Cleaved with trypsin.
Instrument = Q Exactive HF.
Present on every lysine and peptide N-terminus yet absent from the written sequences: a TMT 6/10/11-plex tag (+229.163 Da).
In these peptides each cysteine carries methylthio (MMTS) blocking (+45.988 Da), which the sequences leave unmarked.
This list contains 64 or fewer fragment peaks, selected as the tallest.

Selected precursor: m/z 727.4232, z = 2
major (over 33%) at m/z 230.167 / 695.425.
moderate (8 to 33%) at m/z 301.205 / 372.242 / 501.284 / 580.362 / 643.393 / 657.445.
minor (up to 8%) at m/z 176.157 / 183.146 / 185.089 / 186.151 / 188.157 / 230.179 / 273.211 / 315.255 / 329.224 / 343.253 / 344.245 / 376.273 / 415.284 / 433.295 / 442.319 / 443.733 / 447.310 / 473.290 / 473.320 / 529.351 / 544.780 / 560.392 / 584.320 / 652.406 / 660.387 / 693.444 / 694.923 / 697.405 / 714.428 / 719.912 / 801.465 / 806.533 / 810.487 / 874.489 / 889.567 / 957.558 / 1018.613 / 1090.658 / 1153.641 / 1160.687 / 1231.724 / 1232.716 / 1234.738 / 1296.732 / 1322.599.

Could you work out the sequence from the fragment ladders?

Neutral mass 1452.832 Da (precursor m/z 727.4232, 2+).

Start at 19.018 (water plus a proton) and follow the y series from the C-terminus:
y1 376.273: +357.255 = K(+229.16)
y2 433.295: +57.022 = G
y3 580.362: +147.067 = F
y4 693.444: +113.082 = L/I
y5 806.533: +113.089 = L/I
y ion 1153.641: +347.108 = unidentified residues
The gap from the last y ion to the whole peptide (MH+) is 300.20, which corresponds to A with the terminal +229.16

b series, N-terminal residue first, counted from a proton (1.007):
b1 301.205: +300.198 = A with the terminal +229.16
b2 372.242: +71.037 = A
b3 501.284: +129.042 = E
b ion 874.489: +373.205 = unidentified residues
Step from the last b ion to MH+ less water: 561.34 = unidentified residues

Across the two ladders, b 501.284 to the complement of y 806.533: 147.03 = M(+15.99)

Peptide: AAEM(+15.99)LLFGK | calculated mass: 1452.842 Da. Telling L from I takes more than these masses.

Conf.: 99%
Peak identities:
230.167 → tag ion
273.211 → a1+
301.205 → b1+
344.245 → a2+
372.242 → b2+
376.273 → y1+
415.284 → y2-H2O+
433.295 → y2+
473.290 → a3+
501.284 → b3+
580.362 → y3+
584.320 → b4-CH4SO+
693.444 → y4+
695.425 → p-CH4SO++
697.405 → b5-CH4SO+
806.533 → y5+
810.487 → b6-CH4SO+
874.489 → b6+
889.567 → y6-CH4SO+
957.558 → b7-CH4SO+
1018.613 → y7-CH4SO+
1153.641 → y8+